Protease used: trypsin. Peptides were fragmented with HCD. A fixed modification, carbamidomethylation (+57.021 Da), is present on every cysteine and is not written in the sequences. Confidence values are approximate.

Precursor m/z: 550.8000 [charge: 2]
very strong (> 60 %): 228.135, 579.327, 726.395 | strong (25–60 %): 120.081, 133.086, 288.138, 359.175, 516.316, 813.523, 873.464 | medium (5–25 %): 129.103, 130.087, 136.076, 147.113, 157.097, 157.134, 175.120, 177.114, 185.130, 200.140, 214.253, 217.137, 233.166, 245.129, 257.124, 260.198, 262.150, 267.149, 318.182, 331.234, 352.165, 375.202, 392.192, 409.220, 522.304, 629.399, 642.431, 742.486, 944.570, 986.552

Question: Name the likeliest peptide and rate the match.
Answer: [Carbamyl]-ALFFGLFSR - very strong

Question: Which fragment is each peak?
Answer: 120.081 = imm. F, 175.120 = y1, 200.140 = a2, 228.135 = b2, 262.150 = y2, 318.182 = int(FGL), 352.165 = int(FFG), 375.202 = b3, 392.192 = y3-17, 409.220 = y3, 522.304 = y4, 579.327 = y5, 726.395 = y6, 873.464 = y7, 986.552 = y8

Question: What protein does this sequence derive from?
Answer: 3-keto-steroid reductase/17-beta-hydroxysteroid dehydrogenase 7 (HSD17B7, P56937), residues 103 to 111.